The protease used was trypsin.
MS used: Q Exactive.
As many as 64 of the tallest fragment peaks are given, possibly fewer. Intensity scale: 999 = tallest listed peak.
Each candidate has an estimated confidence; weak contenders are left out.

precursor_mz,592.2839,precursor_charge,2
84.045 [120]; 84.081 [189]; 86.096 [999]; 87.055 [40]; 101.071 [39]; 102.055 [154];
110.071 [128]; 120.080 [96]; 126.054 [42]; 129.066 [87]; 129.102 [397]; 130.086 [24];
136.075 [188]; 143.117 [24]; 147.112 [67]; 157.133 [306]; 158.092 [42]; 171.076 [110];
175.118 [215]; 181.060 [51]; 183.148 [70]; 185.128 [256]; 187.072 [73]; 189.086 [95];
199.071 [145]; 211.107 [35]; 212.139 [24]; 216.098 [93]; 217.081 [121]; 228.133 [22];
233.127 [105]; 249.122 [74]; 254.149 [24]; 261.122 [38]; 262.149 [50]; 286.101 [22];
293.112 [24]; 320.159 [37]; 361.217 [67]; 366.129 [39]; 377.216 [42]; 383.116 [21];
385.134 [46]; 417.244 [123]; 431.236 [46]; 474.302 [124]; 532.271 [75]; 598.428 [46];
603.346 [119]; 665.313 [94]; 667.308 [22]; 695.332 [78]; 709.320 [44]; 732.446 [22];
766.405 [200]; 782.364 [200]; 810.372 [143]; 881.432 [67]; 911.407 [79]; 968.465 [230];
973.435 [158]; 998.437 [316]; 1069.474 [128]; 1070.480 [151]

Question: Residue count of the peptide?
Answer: The peptide is 10 residues long.

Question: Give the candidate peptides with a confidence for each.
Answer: TNSDYELVSR
Posterior probability: 0.99
Lower-ranked matches: none found

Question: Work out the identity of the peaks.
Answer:
  84.05 immonium E-H2O
  86.10 immonium L/I
  87.06 immonium N
  102.06 immonium E
  136.08 immonium Y
  158.09 y1-NH3+
  175.12 y1+
  199.07 b2-NH3+
  216.10 b2+
  262.15 y2+
  286.10 b3-NH3+
  361.22 y3+
  366.13 internal SDY
  474.30 y4+
  603.35 y5+
  766.41 y6+
  881.43 y7+
  968.47 y8+

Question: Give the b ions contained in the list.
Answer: b2.

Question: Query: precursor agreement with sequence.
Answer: Since the calculated m/z is 592.2831, the error works out to +1.3 ppm.